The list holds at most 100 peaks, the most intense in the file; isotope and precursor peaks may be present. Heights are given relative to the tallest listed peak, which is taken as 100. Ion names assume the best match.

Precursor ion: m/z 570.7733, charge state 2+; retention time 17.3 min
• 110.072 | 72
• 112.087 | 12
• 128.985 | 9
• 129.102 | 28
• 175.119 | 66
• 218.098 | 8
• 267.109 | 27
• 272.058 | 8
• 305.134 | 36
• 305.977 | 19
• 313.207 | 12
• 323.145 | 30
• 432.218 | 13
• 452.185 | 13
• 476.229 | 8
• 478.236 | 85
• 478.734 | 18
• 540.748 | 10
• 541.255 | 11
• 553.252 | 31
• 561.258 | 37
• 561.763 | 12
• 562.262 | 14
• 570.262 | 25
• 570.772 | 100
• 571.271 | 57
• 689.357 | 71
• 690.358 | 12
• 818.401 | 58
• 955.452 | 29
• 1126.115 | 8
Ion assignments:
* 175.119 = y1
* 432.218 = y4
* 561.258 = y5
* 689.357 = y6
* 818.401 = y7
* 955.452 = y8
* 478.236 = y8(2+)
* 323.145 = b3
* 452.185 = b4
* 305.134 = b3-H2O
* 570.772 = precursor(2+)
* 267.109 = internal HE
* 110.072 = imm H
* 112.087 = imm R-NH3
* 478.734 = y8(2+) M+1
* 562.262 = y5 M+1
* 571.271 = precursor(2+) M+1
* 690.358 = y6 M+1
Leading candidate: GQHEKEAADR (0.99)
Formula: C45H73N17O18
Theoretical neutral mass: 1139.5319 Da
Mass error: +0.1 ppm
Matched intensity: 80%
Backbone bonds with an ion: 6 of 9
From protein: PC4 and SFRS1-interacting protein (PSIP1, O75475)
Neutral mass: 1139.532 Da
Order not fixed by the main ion series: G1-Q2, A7-D9

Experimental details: The sample was prepared from Homo sapiens. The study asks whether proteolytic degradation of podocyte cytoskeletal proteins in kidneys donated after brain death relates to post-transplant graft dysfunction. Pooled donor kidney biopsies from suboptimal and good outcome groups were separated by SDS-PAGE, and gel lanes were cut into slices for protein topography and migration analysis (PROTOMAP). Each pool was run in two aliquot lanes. Experimental condition: run type: fraction series; material: kidney cortex biopsy, pooled; fraction: gel slice 10. The enzyme used for digestion was trypsin. Acquired on Q Exactive HF.